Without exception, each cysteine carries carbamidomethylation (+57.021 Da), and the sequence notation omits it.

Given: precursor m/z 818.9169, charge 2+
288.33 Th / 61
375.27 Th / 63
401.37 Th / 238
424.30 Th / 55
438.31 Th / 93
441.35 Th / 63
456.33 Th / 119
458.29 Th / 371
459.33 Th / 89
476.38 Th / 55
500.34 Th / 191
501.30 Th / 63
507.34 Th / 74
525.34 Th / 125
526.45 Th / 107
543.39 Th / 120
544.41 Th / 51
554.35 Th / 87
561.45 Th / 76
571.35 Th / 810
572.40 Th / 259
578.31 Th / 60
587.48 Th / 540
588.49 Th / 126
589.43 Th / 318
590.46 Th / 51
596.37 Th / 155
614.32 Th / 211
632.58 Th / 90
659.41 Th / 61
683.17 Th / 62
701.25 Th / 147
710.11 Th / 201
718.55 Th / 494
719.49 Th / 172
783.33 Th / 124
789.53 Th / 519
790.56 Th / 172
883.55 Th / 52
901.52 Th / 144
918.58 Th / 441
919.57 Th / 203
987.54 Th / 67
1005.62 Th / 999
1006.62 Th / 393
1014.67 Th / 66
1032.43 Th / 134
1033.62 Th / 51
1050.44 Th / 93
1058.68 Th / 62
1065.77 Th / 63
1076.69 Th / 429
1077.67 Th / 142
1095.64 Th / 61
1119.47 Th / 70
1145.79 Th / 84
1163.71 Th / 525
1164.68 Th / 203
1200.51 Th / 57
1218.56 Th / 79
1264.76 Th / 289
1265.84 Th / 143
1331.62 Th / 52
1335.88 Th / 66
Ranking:
  EATATSASEAMSVILR [very strong]
Precursor error: +3.3 ppm; Cleavages seen: 12 of 15; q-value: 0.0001
Marked peaks: 288.33 y2; 401.37 y3; 500.34 y4; 587.48 y5; 718.55 y6; 789.53 y7; 918.58 y8; 1005.62 y9; 1076.69 y10; 1163.71 y11; 1264.76 y12; 1335.88 y13; 561.45 b6; 1050.44 b11; 987.54 y9-H2O; 1058.68 y10-H2O; 659.41 y13-H2O^2; 710.11 y14-H2O^2; 456.33 b5-H2O; 543.39 b6-H2O; 614.32 b7-H2O; 1032.43 b11-H2O; 1119.47 b12-H2O; 1218.56 b13-H2O; 1331.62 b14-H2O; 901.52 b10-H2O or y8-NH3; 501.30 y4 iso1; 544.41 b6-H2O iso1; 588.49 y5 iso1; 790.56 y7 iso1; 1006.62 y9 iso1; 1033.62 b11-H2O iso1; 1077.67 y10 iso1; 1164.68 y11 iso1; 1265.84 y12 iso1

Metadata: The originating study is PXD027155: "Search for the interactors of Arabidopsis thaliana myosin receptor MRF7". Species of origin: Arabidopsis thaliana. The proteins had been digested by trypsin. Precursors were fragmented using CID; instrument: LTQ Orbitrap Velos. Fragment tolerance: 0.5 m/z.